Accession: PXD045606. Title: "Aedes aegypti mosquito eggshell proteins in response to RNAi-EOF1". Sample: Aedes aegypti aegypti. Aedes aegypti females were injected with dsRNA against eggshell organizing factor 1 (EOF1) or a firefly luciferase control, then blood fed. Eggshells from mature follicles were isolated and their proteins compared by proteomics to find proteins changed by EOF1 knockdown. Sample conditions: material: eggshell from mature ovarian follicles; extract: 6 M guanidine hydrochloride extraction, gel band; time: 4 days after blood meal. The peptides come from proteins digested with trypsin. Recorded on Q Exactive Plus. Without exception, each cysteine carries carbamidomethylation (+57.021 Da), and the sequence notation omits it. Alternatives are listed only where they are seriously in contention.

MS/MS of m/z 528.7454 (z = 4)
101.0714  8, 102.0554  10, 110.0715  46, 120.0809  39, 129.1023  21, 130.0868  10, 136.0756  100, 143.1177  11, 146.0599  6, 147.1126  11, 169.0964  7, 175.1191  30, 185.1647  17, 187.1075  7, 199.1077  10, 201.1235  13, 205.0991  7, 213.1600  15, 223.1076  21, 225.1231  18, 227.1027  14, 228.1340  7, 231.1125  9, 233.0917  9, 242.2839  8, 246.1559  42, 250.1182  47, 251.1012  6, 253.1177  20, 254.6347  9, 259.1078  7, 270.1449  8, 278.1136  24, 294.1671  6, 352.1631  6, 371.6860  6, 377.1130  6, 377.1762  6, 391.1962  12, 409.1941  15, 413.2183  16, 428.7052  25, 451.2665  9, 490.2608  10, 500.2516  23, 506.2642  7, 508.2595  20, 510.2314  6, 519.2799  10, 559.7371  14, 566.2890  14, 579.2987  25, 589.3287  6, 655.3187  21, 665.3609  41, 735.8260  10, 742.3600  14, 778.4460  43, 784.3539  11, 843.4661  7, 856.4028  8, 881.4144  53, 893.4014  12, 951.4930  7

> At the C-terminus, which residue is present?
R (arginine).

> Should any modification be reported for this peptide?
Yes, report oxidation on M8.

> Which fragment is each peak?
102.0554 [E immonium]; 110.0715 [H immonium]; 120.0809 [F immonium]; 136.0756 [Y immonium]; 175.1191 [y1]; 199.1077 [PE-CO internal]; 205.0991 [b3^2]; 227.1027 [PE internal]; 246.1559 [y2]; 250.1182 [YN-CO internal]; 254.6347 [b4^2]; 278.1136 [YN internal]; 294.1671 [b2]; 352.1631 [HDV internal]; 371.6860 [b6^2]; 377.1130 [NM(ox)D internal]; 409.1941 [b3]; 428.7052 [b7^2]; 508.2595 [b4]; 559.7371 [b9^2]; 579.2987 [b5]; 655.3187 [y5]; 742.3600 [b6]; 784.3539 [y6]; 856.4028 [b7]; 881.4144 [y7]

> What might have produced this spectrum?
RHDVAYNM(ox)DIPEFFDAR, firm

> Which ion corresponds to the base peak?
What appears at m/z 136.0756 is Y immonium, namely the immonium ion of tyrosine.

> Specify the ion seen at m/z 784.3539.
Identity of m/z 784.3539: y6 - the last 6 residues (EFFDAR), charge 1+.

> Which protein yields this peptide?
AAEL009642-PA (AaeL_AAEL009642, A0A1S4FMX1), residues 76 to 92; number of other genes with the same peptide: 1.